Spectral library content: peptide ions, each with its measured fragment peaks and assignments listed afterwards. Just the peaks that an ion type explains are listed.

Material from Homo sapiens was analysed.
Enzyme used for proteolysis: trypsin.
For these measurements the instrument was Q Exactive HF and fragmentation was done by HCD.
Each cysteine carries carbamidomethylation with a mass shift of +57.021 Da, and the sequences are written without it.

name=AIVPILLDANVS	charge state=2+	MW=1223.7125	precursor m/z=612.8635
mass/charge, abundance, annotation
106.050, 3.5, y1
157.134, 60.4, a2
185.129, 100.0, b2
205.119, 6.1, y2
284.197, 12.1, b3
300.157, 3.1, int(LDA)
301.114, 20.9, int(DAN)
310.212, 4.0, int(IVP)
324.228, 35.7, int(PIL)
372.189, 4.6, y4-H2O
381.246, 3.0, b4
400.183, 4.6, int(DANV)
414.197, 4.8, int(LDAN)
437.312, 12.0, int(PILL)
488.198, 3.5, y5-NH3
552.339, 23.0, int(PILLD)
607.418, 3.7, b6
623.377, 12.4, int(PILLDA)
Confidence in the match: very strong